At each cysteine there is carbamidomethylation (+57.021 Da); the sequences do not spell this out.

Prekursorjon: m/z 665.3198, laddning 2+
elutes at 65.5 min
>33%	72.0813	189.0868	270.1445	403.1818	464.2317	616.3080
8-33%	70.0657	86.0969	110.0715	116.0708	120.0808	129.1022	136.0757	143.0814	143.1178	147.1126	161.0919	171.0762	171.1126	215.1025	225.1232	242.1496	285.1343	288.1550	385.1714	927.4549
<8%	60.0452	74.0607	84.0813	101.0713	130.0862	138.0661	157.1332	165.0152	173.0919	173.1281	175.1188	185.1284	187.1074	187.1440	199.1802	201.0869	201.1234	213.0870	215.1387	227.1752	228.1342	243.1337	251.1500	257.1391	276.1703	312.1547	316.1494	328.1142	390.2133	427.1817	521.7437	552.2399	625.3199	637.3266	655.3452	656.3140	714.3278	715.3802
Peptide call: STVDPDVPEGWK
Probability: 0.99
Intensity explained: 71%
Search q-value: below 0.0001
Measured neutral mass: 1328.625 Da
Order not shown by the fragments: S1-T2, P5-D6, P8-E9, G10-W11
Peak labels:
- y1+, 147.1126
- y3+, 390.2133
- y5+, 616.3080
- y6+, 715.3802
- y8+, 927.4549
- y8++, 464.2317
- y9++, 521.7437
- b2+, 189.0868
- b3+, 288.1550
- b4+, 403.1818
- b7+, 714.3278
- y1-H2O+, 129.1022
- y1-NH3+, 130.0862
- b2-H2O+, 171.0762
- b3-H2O+, 270.1445
- b4-H2O+, 385.1714
- a1+, 60.0452
- a2+, 161.0919
- precursor-H2O++, 656.3140
- int(TV-CO), 173.1281
- int(VD-CO), 187.1074
- int(TV), 201.1234
- int(DP), 213.0870
- int(VD), 215.1025
- int(VDP), 312.1547
- int(TVD), 316.1494
- int(DPD), 328.1142
- int(VDPD), 427.1817
- imm. P, 70.0657
- imm. V, 72.0813
- imm. T, 74.0607
- imm. K-NH3, 84.0813

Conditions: organism=Cryptococcus neoformans VNI. The proteins had been digested by trypsin. Tandem mass spectra were obtained on Q Exactive HF.